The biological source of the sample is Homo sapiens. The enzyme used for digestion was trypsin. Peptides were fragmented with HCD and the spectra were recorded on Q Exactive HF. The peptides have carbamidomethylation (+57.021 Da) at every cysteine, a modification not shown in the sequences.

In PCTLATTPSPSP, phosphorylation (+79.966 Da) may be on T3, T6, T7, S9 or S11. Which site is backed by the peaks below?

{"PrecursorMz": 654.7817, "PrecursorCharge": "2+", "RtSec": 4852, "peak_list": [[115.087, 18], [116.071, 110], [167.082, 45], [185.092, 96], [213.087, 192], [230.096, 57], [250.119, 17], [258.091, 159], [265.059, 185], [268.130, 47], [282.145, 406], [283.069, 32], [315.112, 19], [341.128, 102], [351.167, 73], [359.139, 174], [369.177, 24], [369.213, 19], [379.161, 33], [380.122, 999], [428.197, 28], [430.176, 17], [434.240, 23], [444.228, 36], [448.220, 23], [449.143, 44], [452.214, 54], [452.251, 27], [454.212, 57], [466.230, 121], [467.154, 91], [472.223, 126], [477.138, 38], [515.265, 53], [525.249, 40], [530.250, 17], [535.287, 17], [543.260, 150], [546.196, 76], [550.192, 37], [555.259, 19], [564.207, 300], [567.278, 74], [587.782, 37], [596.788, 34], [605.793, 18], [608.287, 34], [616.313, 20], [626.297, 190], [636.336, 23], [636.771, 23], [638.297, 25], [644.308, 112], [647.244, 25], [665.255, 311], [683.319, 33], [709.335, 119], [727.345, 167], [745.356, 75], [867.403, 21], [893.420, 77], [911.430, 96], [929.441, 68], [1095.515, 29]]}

S11, not S9, is consistent with y2 at 283.069, y3 at 380.122 and b9 at 929.441. S11, not T7, is consistent with y3 at 380.122, y4 at 467.154 and y5 at 564.207. A modification at S11 accounts for y3 at 380.122, y5 at 564.207 and y6 at 665.255, whereas one at T6 does not. The site is S11, and the peptide is written PCTLATTPSPS[Phospho]P.

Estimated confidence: 99%
Fragment assignments: 116.071 -> y1 +P; 283.069 -> y2 +S[Phospho]; 380.122 -> y3 +P; 467.154 -> y4 +S; 564.207 -> y5 +P; 665.255 -> y6 +T; 258.091 -> b2 +PC; 359.139 -> b3 +T; 472.223 -> b4 +L; 543.260 -> b5 +A; 644.308 -> b6 +T; 745.356 -> b7 +T; 929.441 -> b9 +PS; 185.092 -> y2-H3PO4; 265.059 -> y2-H2O; 282.145 -> y3-H3PO4; 369.177 -> y4-H3PO4; 449.143 -> y4-H2O; 466.230 -> y5-H3PO4; 546.196 -> y5-H2O; 567.278 -> y6-H3PO4; 647.244 -> y6-H2O; 341.128 -> b3-H2O; 454.212 -> b4-H2O; 525.249 -> b5-H2O; 626.297 -> b6-H2O; 727.345 -> b7-H2O; 911.430 -> b9-H2O; 1095.515 -> b11-H3PO4; 230.096 -> a2; 444.228 -> a4; 515.265 -> a5; 616.313 -> a6; 605.793 -> precursor-H3PO4^2